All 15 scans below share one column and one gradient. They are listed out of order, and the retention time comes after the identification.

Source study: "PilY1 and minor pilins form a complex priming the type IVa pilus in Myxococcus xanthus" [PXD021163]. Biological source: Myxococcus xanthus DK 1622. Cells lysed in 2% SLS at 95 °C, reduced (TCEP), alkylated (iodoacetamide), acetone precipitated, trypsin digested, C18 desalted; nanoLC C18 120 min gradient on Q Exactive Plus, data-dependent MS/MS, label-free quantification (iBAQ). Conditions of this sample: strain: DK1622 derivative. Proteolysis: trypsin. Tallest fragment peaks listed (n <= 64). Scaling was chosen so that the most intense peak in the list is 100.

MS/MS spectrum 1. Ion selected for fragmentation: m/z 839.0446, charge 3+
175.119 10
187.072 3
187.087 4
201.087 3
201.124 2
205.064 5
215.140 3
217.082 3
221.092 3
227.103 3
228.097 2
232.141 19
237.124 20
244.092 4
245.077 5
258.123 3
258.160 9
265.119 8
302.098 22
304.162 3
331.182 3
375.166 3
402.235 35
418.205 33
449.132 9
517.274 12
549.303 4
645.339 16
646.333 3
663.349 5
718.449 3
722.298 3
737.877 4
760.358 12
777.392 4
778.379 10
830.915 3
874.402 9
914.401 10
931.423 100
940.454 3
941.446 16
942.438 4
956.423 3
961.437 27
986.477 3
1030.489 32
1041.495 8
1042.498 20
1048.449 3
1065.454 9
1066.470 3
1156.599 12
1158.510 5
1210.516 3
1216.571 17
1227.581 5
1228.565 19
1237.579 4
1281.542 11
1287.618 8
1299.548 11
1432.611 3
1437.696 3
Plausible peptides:
1. TYSGPESGTGAGYAWVGNDQVGEGR (almost certain)
Annotated peaks: 175.119 -> y1 | 232.141 -> y2 | 418.205 -> y4 | 517.274 -> y5 | 645.339 -> y6 | 760.358 -> y7 | 874.402 -> y8 | 931.423 -> y9 | 1030.489 -> y10 | 1216.571 -> y11 | 1287.618 -> y12 | 265.119 -> b2 | 722.298 -> b7 | 1065.454 -> b12 | 1299.548 -> b14 | 914.401 -> y9-NH3 | 1281.542 -> b14-H2O | 237.124 -> a2 | 187.072 -> internal GE | 217.082 -> internal ES | 221.092 -> internal GY | 227.103 -> internal PE | 244.092 -> internal DQ | 258.123 -> internal AW
RT (min): 54.1

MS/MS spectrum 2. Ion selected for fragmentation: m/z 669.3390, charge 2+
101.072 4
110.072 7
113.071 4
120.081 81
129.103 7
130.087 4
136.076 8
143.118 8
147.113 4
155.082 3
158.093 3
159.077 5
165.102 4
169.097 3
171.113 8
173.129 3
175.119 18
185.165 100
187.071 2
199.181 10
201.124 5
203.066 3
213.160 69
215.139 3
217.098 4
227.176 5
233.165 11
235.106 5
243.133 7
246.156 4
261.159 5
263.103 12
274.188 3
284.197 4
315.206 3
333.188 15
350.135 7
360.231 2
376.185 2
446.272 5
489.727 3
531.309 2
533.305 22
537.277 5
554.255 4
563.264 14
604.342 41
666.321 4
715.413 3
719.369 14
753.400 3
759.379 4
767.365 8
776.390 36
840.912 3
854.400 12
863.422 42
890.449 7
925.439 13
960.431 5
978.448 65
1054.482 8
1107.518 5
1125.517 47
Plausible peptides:
1. VLFDSGDASISAR (almost certain)
Annotated peaks: 175.119 -> y1 | 246.156 -> y2 | 333.188 -> y3 | 446.272 -> y4 | 533.305 -> y5 | 604.342 -> y6 | 719.369 -> y7 | 776.390 -> y8 | 863.422 -> y9 | 978.448 -> y10 | 489.727 -> y10++ | 1125.517 -> y11 | 563.264 -> y11++ | 213.160 -> b2 | 360.231 -> b3 | 158.093 -> y1-NH3 | 960.431 -> y10-H2O | 554.255 -> y11-H2O++ | 185.165 -> a2 | 159.077 -> internal AS | 173.129 -> internal SI-CO | 187.071 -> internal DA | 201.124 -> internal SI | 203.066 -> internal DS | 233.165 -> internal LF-CO | 235.106 -> internal FD-CO | 261.159 -> internal LF | 263.103 -> internal FD | 350.135 -> internal FDS | 376.185 -> internal LFD | 120.081 -> imm F
RT (min): 48.5

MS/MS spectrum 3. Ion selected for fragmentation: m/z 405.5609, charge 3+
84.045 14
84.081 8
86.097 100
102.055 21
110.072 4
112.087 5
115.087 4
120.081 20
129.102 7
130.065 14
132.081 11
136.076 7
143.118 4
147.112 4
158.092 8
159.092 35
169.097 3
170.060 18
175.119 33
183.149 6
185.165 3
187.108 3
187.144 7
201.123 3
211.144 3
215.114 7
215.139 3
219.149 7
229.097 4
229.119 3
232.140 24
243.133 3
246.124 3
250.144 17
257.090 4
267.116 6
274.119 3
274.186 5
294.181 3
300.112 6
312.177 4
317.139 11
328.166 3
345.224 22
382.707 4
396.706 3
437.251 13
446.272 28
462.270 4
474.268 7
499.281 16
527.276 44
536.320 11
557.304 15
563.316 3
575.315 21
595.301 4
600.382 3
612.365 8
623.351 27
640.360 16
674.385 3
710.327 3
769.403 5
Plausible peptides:
1. C(cam)RPLLETLGR (almost certain)
Annotated peaks: 175.119 -> y1 | 232.140 -> y2 | 345.224 -> y3 | 446.272 -> y4 | 575.315 -> y5 | 317.139 -> b2 | 527.276 -> b4 | 640.360 -> b5 | 769.403 -> b6 | 158.092 -> y1-NH3 | 215.114 -> y2-NH3 | 557.304 -> y5-H2O | 300.112 -> b2-NH3 | 499.281 -> a4 | 612.365 -> a5 | 183.149 -> internal PL-CO | 187.144 -> internal TL-CO | 211.144 -> internal PL | 215.139 -> internal TL | 243.133 -> internal LE | 84.045 -> imm E-H2O | 86.097 -> imm L/I | 102.055 -> imm E | 112.087 -> imm R-NH3
RT (min): 42.3

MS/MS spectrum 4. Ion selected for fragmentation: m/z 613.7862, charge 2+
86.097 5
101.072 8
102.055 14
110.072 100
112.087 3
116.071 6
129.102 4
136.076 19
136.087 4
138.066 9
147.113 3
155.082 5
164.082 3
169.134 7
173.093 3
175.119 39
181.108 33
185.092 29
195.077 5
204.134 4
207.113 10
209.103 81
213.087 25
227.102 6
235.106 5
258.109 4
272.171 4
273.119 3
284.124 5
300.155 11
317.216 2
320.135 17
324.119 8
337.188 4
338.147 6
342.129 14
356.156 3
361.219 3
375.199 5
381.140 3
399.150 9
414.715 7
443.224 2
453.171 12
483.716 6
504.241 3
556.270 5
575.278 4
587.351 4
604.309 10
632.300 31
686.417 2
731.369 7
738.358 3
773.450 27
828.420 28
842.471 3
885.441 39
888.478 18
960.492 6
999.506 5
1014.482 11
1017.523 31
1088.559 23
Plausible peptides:
1. DPEGPVGAEAER (almost certain)
Annotated peaks: 175.119 -> y1 | 375.199 -> y3 | 504.241 -> y4 | 575.278 -> y5 | 632.300 -> y6 | 731.369 -> y7 | 828.420 -> y8 | 414.715 -> y8++ | 885.441 -> y9 | 443.224 -> y9++ | 1014.482 -> y10 | 556.270 -> y11++ | 213.087 -> b2 | 342.129 -> b3 | 399.150 -> b4 | 195.077 -> b2-H2O | 324.119 -> b3-H2O | 381.140 -> b4-H2O | 185.092 -> a2 | 258.109 -> internal GAE | 284.124 -> internal PEG | 102.055 -> imm E | 112.087 -> imm R-NH3
RT (min): 19.0

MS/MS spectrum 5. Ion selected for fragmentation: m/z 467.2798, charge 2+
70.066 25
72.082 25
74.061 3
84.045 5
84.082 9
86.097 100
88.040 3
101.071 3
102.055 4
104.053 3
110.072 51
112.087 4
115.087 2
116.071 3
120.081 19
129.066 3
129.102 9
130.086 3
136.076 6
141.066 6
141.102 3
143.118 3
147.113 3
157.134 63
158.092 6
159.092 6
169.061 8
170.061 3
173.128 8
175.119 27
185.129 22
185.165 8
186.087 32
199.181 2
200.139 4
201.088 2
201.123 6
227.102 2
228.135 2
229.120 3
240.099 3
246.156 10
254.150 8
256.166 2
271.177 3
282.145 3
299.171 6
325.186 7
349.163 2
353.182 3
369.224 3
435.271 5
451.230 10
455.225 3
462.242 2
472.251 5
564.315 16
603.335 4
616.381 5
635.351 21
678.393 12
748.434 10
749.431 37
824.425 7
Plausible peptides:
1. AIAGSVFLR (almost certain)
Annotated peaks: 175.119 -> y1 | 435.271 -> y3 | 678.393 -> y6 | 749.431 -> y7 | 185.129 -> b2 | 256.166 -> b3 | 158.092 -> y1-NH3 | 271.177 -> y2-NH3 | 157.134 -> a2 | 101.071 -> internal AG-CO | 129.066 -> internal AG | 72.082 -> imm V | 86.097 -> imm L/I | 112.087 -> imm R-NH3 | 120.081 -> imm F
Apparently also in the isolation window: ANLAIFER (2+, m/z 467.26): 186.087 -> b2 | 299.171 -> b3 | 451.230 -> y3 | 564.315 -> y4 | 635.351 -> y5 | 748.434 -> y6
RT (min): 53.1

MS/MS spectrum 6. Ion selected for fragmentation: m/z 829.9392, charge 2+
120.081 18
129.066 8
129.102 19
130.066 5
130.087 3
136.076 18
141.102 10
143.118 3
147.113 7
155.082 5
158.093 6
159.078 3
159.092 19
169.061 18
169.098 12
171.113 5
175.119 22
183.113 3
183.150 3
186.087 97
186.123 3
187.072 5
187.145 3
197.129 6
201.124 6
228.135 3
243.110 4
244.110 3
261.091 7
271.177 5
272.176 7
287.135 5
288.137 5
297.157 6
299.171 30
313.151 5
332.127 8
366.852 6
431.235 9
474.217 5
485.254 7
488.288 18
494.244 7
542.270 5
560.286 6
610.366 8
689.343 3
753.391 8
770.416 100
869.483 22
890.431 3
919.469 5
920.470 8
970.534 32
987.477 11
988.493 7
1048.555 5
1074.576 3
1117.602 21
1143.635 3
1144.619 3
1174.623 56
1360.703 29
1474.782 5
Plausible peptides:
1. GQIWGFTVPLEQQR (almost certain)
Annotated peaks: 175.119 -> y1 | 431.235 -> y3 | 770.416 -> y6 | 869.483 -> y7 | 970.534 -> y8 | 1117.602 -> y9 | 1174.623 -> y10 | 1360.703 -> y11 | 186.087 -> b2 | 299.171 -> b3 | 485.254 -> b4 | 542.270 -> b5 | 689.343 -> b6 | 753.391 -> y6-NH3 | 169.061 -> b2-NH3 | 158.093 -> a2 | 271.177 -> a3 | 183.113 -> internal TV-H2O | 197.129 -> internal VP | 201.124 -> internal TV | 244.110 -> internal WG | 120.081 -> imm F | 159.092 -> imm W
Apparently also in the isolation window: ASQALGQALTVLDRPVEGVEPAQPGDTEPPFK (4+, m/z 830.18): 147.113 -> y1 | 159.078 -> b2 | 287.135 -> b3 | 488.288 -> y4 | 890.431 -> y8 | 987.477 -> y9
RT (min): 87.1

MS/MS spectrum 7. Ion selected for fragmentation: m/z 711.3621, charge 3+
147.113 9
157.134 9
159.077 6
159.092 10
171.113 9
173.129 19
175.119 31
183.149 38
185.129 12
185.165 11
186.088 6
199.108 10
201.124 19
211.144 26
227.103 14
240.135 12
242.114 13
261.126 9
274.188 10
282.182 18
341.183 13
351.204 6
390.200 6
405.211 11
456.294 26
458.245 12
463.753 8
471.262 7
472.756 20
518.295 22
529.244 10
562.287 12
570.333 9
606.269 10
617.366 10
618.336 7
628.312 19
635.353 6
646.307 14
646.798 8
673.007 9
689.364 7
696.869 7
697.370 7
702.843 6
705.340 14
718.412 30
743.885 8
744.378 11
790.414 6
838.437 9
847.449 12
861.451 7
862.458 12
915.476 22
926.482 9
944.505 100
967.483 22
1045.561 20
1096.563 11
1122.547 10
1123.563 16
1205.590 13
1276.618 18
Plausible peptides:
1. VTGTVGMPIAC(cam)TPETVITER (almost certain)
Annotated peaks: 175.119 -> y1 | 405.211 -> y3 | 518.295 -> y4 | 617.366 -> y5 | 718.412 -> y6 | 847.449 -> y7 | 944.505 -> y8 | 472.756 -> y8++ | 1045.561 -> y9 | 1205.590 -> y10 | 1276.618 -> y11 | 743.885 -> y13++ | 201.124 -> b2 | 926.482 -> y8-H2O | 463.753 -> y8-H2O++ | 240.135 -> b3-H2O | 341.183 -> b4-H2O | 628.312 -> b7-H2O | 838.437 -> b9-H2O | 173.129 -> a2 | 157.134 -> internal IA-CO | 159.077 -> internal TG | 171.113 -> internal TP-CO | 183.149 -> internal PI-CO | 185.129 -> internal IA | 199.108 -> internal TP | 211.144 -> internal PI | 227.103 -> internal PE | 282.182 -> internal PIA
RT (min): 71.5

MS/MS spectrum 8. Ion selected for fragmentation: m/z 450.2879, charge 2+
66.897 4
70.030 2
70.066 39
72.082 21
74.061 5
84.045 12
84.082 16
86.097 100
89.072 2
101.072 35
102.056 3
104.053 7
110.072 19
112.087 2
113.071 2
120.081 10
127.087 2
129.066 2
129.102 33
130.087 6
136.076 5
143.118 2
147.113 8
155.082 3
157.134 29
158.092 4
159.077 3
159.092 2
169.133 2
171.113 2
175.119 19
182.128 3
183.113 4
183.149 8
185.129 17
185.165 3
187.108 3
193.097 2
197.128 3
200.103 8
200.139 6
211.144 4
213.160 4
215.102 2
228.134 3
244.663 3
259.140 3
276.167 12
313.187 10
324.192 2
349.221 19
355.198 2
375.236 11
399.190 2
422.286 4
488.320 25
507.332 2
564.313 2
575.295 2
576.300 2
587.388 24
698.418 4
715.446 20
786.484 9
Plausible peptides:
1. LAQVLVTR (almost certain)
Annotated peaks: 175.119 -> y1 | 276.167 -> y2 | 375.236 -> y3 | 488.320 -> y4 | 244.663 -> y4++ | 587.388 -> y5 | 715.446 -> y6 | 786.484 -> y7 | 185.129 -> b2 | 313.187 -> b3 | 158.092 -> y1-NH3 | 259.140 -> y2-NH3 | 698.418 -> y6-NH3 | 349.221 -> y6-H2O++ | 507.332 -> b5-H2O | 157.134 -> a2 | 185.165 -> internal VL-CO | 200.103 -> internal AQ | 200.139 -> internal QV-CO | 213.160 -> internal VL | 228.134 -> internal QV | 72.082 -> imm V | 74.061 -> imm T | 84.045 -> imm Q-NH3 | 86.097 -> imm L/I | 101.072 -> imm Q | 112.087 -> imm R-NH3
RT (min): 34.0

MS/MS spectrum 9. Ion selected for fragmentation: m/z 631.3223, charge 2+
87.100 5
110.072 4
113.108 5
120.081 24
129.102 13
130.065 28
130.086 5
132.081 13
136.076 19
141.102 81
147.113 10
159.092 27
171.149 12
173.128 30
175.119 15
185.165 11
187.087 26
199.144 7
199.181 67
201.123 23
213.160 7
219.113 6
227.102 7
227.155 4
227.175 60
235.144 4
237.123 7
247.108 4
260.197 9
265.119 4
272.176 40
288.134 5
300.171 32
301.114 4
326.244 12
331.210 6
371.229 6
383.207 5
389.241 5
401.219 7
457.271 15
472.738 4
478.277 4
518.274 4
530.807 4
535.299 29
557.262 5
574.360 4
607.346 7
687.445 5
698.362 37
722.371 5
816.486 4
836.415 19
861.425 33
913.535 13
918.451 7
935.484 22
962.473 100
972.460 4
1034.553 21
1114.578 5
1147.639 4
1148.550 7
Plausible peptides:
1. LWTYYGFGVR (almost certain)
Annotated peaks: 175.119 -> y1 | 331.210 -> y3 | 478.277 -> y4 | 535.299 -> y5 | 698.362 -> y6 | 861.425 -> y7 | 962.473 -> y8 | 1148.550 -> y9 | 300.171 -> b2 | 401.219 -> b3 | 518.274 -> y5-NH3 | 472.738 -> y8-H2O++ | 383.207 -> b3-H2O | 272.176 -> a2 | 120.081 -> imm F | 136.076 -> imm Y | 159.092 -> imm W
Apparently also in the isolation window: LLVVNDAFELK (2+, m/z 630.86): 147.113 -> y1 | 227.175 -> b2 | 260.197 -> y2 | 326.244 -> b3 | 389.241 -> y3 | 607.346 -> y5 | 722.371 -> y6 | 836.415 -> y7 | 935.484 -> y8 | 1034.553 -> y9 | 1147.639 -> y10
RT (min): 76.6

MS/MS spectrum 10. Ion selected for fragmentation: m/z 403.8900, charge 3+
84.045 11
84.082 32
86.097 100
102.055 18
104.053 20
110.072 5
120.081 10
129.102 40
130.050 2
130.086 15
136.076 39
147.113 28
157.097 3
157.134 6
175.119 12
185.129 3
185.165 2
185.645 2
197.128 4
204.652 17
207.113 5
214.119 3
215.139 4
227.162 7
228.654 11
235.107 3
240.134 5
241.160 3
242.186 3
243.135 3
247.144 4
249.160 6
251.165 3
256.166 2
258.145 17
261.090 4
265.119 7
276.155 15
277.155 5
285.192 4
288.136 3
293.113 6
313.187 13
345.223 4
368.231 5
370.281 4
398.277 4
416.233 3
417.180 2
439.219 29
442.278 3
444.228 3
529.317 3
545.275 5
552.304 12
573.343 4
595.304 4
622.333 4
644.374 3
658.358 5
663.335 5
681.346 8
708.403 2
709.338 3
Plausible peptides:
1. IKGVMEIYEK (almost certain)
Annotated peaks: 147.113 -> y1 | 276.155 -> y2 | 439.219 -> y3 | 552.304 -> y4 | 681.346 -> y5 | 242.186 -> b2 | 398.277 -> b4 | 529.317 -> b5 | 658.358 -> b6 | 129.102 -> y1-H2O | 130.086 -> y1-NH3 | 258.145 -> y2-H2O | 663.335 -> y5-H2O | 370.281 -> a4 | 157.097 -> internal GV | 215.139 -> internal EI-CO | 243.135 -> internal EI | 249.160 -> internal IY-CO | 261.090 -> internal ME | 265.119 -> internal YE-CO | 277.155 -> internal IY | 285.192 -> internal KGV | 288.136 -> internal GVM | 293.113 -> internal YE | 416.233 -> internal KGVM | 417.180 -> internal GVME | 84.045 -> imm E-H2O | 84.082 -> imm K-NH3 | 86.097 -> imm L/I | 102.055 -> imm E | 104.053 -> imm M | 136.076 -> imm Y
RT (min): 37.9

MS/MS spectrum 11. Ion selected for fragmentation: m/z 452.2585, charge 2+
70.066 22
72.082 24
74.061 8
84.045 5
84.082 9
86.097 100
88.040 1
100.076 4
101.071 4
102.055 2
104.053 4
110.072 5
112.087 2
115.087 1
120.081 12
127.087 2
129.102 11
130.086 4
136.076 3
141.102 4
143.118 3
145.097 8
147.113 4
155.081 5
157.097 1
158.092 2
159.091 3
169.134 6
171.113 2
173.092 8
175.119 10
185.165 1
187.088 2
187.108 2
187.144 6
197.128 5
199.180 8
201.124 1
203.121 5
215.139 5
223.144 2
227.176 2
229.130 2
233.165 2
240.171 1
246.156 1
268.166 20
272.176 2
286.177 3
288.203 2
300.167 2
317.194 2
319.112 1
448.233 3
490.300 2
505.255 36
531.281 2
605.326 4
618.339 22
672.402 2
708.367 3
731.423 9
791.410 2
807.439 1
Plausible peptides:
1. ATLLGMAAR (almost certain)
Annotated peaks: 175.119 -> y1 | 246.156 -> y2 | 317.194 -> y3 | 448.233 -> y4 | 505.255 -> y5 | 618.339 -> y6 | 731.423 -> y7 | 173.092 -> b2 | 286.177 -> b3 | 158.092 -> y1-NH3 | 229.130 -> y2-NH3 | 300.167 -> y3-NH3 | 155.081 -> b2-H2O | 268.166 -> b3-H2O | 145.097 -> a2 | 143.118 -> internal LG-CO | 171.113 -> internal LG | 187.144 -> internal TL-CO | 197.128 -> internal TL-H2O | 199.180 -> internal LL-CO | 215.139 -> internal TL | 227.176 -> internal LL | 74.061 -> imm T | 86.097 -> imm L/I | 104.053 -> imm M | 112.087 -> imm R-NH3
RT (min): 45.1

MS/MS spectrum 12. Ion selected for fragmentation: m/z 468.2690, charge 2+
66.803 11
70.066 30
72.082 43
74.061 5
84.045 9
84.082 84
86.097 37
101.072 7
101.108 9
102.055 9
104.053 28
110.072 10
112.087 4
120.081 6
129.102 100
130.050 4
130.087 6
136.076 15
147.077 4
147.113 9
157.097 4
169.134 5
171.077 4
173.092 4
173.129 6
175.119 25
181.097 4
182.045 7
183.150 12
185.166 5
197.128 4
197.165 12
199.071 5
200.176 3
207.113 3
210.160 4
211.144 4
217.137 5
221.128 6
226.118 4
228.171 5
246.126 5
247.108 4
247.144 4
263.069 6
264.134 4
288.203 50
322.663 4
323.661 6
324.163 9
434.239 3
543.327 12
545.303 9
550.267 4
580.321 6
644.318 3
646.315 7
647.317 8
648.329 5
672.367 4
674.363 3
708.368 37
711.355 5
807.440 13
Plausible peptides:
1. KVYAADLR (almost certain)
Annotated peaks: 175.119 -> y1 | 288.203 -> y2 | 545.303 -> y5 | 708.368 -> y6 | 807.440 -> y7 | 228.171 -> b2 | 648.329 -> b6 | 210.160 -> b2-H2O | 211.144 -> b2-NH3 | 101.108 -> a1 | 200.176 -> a2 | 72.082 -> imm V | 84.082 -> imm K-NH3 | 86.097 -> imm L/I | 112.087 -> imm R-NH3 | 136.076 -> imm Y
RT (min): 16.5

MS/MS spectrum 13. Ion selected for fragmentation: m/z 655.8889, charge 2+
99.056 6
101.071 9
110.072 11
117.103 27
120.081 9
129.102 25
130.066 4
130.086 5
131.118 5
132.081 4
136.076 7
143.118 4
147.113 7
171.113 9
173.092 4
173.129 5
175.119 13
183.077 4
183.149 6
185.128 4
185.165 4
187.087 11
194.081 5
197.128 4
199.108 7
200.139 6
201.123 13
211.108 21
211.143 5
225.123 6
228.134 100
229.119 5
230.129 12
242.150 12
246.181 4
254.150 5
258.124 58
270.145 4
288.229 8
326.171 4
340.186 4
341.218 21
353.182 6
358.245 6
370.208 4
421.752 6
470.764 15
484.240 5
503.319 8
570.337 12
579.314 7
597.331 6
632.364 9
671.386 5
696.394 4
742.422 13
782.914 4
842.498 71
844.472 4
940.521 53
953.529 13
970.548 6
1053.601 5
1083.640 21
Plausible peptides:
1. VQLQPIEGSIVK (almost certain)
Annotated peaks: 147.113 -> y1 | 246.181 -> y2 | 503.319 -> y5 | 632.364 -> y6 | 842.498 -> y8 | 421.752 -> y8++ | 970.548 -> y9 | 1083.640 -> y10 | 228.134 -> b2 | 341.218 -> b3 | 129.102 -> y1-H2O | 130.086 -> y1-NH3 | 953.529 -> y9-NH3 | 211.108 -> b2-NH3 | 200.139 -> a2 | 340.186 -> internal PIE | 370.208 -> internal QLQ | 484.240 -> internal PIEGS | 101.071 -> imm Q
Apparently also in the isolation window: AWLPTATPQAVR (2+, m/z 655.87): 175.119 -> y1 | 258.124 -> b2 | 570.337 -> y5 | 671.386 -> y6 | 742.422 -> y7 | 940.521 -> y9 | 1053.601 -> y10
RT (min): 56.3

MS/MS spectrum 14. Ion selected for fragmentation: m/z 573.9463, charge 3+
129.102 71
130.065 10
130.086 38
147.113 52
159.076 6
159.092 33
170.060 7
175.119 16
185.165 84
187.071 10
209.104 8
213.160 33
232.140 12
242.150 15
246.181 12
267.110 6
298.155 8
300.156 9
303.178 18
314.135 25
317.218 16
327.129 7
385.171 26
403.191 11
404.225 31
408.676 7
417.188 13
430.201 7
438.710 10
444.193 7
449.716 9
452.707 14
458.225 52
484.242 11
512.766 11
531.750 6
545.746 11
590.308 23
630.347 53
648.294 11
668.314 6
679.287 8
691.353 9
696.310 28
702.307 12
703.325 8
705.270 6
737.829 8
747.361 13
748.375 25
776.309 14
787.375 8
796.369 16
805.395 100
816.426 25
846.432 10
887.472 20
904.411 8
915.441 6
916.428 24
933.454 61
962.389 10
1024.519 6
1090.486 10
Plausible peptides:
1. KWDEHHAWPTDAVK (almost certain)
Annotated peaks: 147.113 -> y1 | 246.181 -> y2 | 317.218 -> y3 | 630.347 -> y6 | 816.426 -> y7 | 1024.519 -> y9 | 512.766 -> y9++ | 703.325 -> y12++ | 796.369 -> y13++ | 696.310 -> b5 | 417.188 -> b6++ | 904.411 -> b7 | 452.707 -> b7++ | 1090.486 -> b8 | 545.746 -> b8++ | 702.307 -> b11++ | 737.829 -> b12++ | 129.102 -> y1-H2O | 130.086 -> y1-NH3 | 298.155 -> b2-NH3 | 679.287 -> b5-NH3 | 408.676 -> b6-NH3++ | 444.193 -> b7-NH3++ | 668.314 -> a5 | 314.135 -> internal PTD | 385.171 -> internal PTDA | 484.242 -> internal PTDAV | 159.092 -> imm W
RT (min): 32.1

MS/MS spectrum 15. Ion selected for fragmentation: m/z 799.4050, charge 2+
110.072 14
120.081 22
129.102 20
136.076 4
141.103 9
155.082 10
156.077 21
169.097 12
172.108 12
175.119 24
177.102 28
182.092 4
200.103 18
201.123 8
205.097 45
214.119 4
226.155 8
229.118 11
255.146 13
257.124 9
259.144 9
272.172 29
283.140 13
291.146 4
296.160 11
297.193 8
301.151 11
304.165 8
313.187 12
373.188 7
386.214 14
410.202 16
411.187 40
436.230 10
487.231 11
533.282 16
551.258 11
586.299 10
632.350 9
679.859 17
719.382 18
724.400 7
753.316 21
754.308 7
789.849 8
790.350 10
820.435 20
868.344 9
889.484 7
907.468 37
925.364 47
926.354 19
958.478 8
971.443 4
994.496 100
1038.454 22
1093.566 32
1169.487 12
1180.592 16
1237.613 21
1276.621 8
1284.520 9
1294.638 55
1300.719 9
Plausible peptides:
1. GFVGGSVSSTSVFNPR (almost certain)
Annotated peaks: 175.119 -> y1 | 272.172 -> y2 | 386.214 -> y3 | 533.282 -> y4 | 632.350 -> y5 | 719.382 -> y6 | 820.435 -> y7 | 907.468 -> y8 | 994.496 -> y9 | 1093.566 -> y10 | 1180.592 -> y11 | 1237.613 -> y12 | 1294.638 -> y13 | 205.097 -> b2 | 304.165 -> b3 | 255.146 -> y2-NH3 | 1276.621 -> y13-H2O | 487.231 -> b6-H2O | 586.299 -> b7-H2O | 177.102 -> a2 | 214.119 -> internal VGG | 301.151 -> internal VGGS | 120.081 -> imm F
Apparently also in the isolation window: QALDMLGDSDDFNR (2+, m/z 798.85): 200.103 -> b2 | 313.187 -> b3 | 436.230 -> y3 | 551.258 -> y4 | 753.316 -> y6 | 868.344 -> y7 | 925.364 -> y8 | 1038.454 -> y9 | 1169.487 -> y10 | 1284.520 -> y11
RT (min): 57.9